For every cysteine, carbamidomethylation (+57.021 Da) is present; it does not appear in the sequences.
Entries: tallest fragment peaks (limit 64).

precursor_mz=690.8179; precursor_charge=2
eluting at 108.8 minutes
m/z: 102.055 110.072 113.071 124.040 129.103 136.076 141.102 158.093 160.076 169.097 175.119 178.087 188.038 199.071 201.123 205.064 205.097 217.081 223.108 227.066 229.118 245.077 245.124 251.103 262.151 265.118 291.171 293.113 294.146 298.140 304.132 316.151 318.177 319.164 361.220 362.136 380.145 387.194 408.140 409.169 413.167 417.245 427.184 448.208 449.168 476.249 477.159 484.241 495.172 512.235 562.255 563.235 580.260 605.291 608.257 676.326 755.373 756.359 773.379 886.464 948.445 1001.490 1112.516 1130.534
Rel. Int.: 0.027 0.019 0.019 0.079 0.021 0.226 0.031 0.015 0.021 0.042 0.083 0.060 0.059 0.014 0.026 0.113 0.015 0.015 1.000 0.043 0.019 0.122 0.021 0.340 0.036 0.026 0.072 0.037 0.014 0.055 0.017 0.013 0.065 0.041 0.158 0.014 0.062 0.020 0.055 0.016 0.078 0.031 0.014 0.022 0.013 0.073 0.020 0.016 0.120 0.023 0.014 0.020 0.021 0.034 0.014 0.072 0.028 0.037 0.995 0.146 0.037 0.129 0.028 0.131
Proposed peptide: SYEDLPAEDVSR, 99%
Source protein: Inorganic pyrophosphatase (ppa, A0ABR4RBX6); Protein positions: 123-134; Precursor neutral mass: 1379.621 Da
Fragment matches: 102.055: imm(E), 136.076: imm(Y), 141.102: internal-PA-CO, 158.093: y1-NH3, 169.097: internal-PA, 175.119: y1, 201.123: internal-DL-CO, 217.081: internal-ED-CO, 223.108: a2, 227.066: internal-ED-H2O, 229.118: internal-DL, 245.077: internal-ED, 245.124: y2-NH3, 251.103: b2, 262.151: y2, 265.118: internal-YE-CO, 293.113: internal-YE, 298.140: internal-PAE, 361.220: y3, 362.136: b3-H2O, 380.145: b3, 387.194: y7 2+, 408.140: internal-YED, 413.167: internal-PAED, 476.249: y4, 477.159: b4-H2O, 495.172: b4, 512.235: internal-PAEDV, 580.260: a5, 605.291: y5, 608.257: b5, 676.326: y6, 755.373: y7-H2O, 756.359: y7-NH3, 773.379: y7, 886.464: y8, 1001.490: y9, 1112.516: y10-H2O, 1130.534: y10

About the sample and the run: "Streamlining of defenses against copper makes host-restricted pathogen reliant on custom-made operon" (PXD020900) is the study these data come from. The analysed material came from Bordetella bronchiseptica. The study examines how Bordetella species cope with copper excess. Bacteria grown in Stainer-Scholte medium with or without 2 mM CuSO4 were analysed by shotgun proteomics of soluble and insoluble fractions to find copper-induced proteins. Sample details: material: cells; medium: Stainer-Scholte medium. Enzyme used for proteolysis: trypsin. Mass spectrometer used: Q Exactive.